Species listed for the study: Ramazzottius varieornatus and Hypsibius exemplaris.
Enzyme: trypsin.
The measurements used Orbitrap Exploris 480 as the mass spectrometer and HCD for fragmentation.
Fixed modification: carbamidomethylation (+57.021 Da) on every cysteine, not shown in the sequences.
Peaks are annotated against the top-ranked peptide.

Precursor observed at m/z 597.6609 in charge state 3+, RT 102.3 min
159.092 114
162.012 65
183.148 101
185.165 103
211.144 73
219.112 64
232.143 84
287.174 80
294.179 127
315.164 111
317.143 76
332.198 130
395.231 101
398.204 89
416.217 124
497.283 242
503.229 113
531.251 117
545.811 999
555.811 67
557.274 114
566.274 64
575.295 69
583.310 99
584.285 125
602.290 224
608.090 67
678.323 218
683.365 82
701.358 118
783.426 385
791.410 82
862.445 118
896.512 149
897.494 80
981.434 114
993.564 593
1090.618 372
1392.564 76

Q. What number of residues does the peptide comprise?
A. 17 amino acid residues.

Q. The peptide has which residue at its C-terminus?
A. Lysine, written K.

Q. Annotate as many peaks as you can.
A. y2 +FK (294.179), y3 +T (395.231), y5 +ST (583.310), y7 +SL (783.426), y8 +I (896.512), y9 +P (993.564), y9^2 (497.283), y10 +P (1090.618), y10^2 (545.811), b5 (503.229), b6 +V (602.290), b7 +V (701.358), y5-NH3 (566.274), b6-H2O (584.285), PI-CO internal (183.148), PI internal (211.144), SGAV internal (315.164), imm. W (159.092)

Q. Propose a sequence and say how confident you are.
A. WTSGAVVPPISLSTTFK
How sure: near certain, 99%

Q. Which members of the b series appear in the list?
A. b5, b6 and b7.

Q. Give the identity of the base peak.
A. The signal at m/z 545.811 corresponds to y10^2, namely the last 10 residues (PPISLSTTFK), charge 2+.

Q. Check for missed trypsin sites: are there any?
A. None present.